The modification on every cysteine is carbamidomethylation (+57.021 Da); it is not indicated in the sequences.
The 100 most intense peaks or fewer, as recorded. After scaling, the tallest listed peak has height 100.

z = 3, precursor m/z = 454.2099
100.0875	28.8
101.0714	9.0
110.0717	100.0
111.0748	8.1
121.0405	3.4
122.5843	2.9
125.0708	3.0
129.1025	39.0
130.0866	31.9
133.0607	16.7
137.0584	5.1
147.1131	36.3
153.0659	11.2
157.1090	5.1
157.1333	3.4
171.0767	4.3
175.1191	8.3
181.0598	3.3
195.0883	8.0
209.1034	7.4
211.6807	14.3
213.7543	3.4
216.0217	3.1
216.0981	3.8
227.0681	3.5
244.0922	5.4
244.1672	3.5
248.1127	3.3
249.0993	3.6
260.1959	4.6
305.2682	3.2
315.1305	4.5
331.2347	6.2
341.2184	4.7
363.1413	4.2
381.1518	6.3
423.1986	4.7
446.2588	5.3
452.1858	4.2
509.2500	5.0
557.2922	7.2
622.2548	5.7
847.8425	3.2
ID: DQHATSM(+15.99)QDALK
Conf.: confident, 99%
Lower-ranked matches: none
Modifications: oxidation on M7
Calculated mass: 1359.6089 Da
Intensity explained: 65%
Backbone bonds with an ion: 7 of 11
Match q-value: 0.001
Observed mass: 1359.608 Da
Annotated peaks: 101.0714 [Imm-Q], 110.0717 [Imm-H], 111.0748 [Imm-H 13C], 129.1025 [y1-18], 130.0866 [y1-17], 147.1131 [y1], 209.1034 [internal HA], 216.0981 [a2], 227.0681 [b2-17], 244.0922 [b2], 260.1959 [y2], 315.1305 [internal QDA], 331.2347 [y3], 363.1413 [b3-18], 381.1518 [b3], 446.2588 [y4], 452.1858 [b4], 557.2922 [y5-17], 622.2548 [b6-18]

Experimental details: The sample derives from Cupriavidus necator H16. The peptides come from proteins digested with trypsin. For these measurements the instrument was Q Exactive HF. Note that fragments of known charge are reported as if singly charged.